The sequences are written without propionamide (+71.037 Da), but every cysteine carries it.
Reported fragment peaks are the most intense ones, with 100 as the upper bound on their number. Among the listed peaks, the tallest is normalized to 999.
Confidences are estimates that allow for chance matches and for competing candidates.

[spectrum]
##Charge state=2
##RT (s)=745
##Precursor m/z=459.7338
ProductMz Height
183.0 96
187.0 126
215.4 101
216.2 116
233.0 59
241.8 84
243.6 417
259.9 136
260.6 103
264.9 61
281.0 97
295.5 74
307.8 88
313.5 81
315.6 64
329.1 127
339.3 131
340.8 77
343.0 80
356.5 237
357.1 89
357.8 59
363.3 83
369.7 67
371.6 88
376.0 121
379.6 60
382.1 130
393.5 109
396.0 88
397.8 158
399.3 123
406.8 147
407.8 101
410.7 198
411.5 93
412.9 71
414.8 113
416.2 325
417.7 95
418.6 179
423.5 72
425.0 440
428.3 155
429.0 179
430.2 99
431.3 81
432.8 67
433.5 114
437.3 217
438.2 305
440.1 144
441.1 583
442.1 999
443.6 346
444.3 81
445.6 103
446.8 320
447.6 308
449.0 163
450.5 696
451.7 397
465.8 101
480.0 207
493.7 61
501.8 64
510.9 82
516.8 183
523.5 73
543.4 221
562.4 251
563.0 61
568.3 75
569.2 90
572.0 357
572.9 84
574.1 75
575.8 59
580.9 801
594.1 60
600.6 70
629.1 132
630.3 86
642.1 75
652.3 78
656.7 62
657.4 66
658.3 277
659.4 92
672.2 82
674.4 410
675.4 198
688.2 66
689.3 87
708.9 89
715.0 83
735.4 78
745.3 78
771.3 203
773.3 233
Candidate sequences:
1. DGALVSSGGR | 0.90
Monoisotopic mass: 917.4567 Da
Mass error: -3.9 ppm
Backbone bonds with an ion: 2 of 9
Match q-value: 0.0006
Protein: Phosphoribosylamine--glycine ligase (purD, A0ABQ0EBW4)
Position in protein: 372-381
Organism: Desulfovibrio falkowii
Marked peaks: a3 216.2, b4 357.1, p-H2O++ 450.5, b6 543.4, y6 562.4, y7-H2O 657.4

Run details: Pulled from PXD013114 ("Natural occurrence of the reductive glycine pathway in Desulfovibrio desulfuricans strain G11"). The biological material was derived from Desulfovibrio falkowii. Experimental condition: strain: G11 (DSM 7057); material: cells; medium: heterotrophic (acetate/H2/CO2/sulphate); time: late exponential phase. Digestion protease: trypsin. Precursors were fragmented using CID; instrument: LTQ Orbitrap. Fragment tolerance: 0.5 m/z.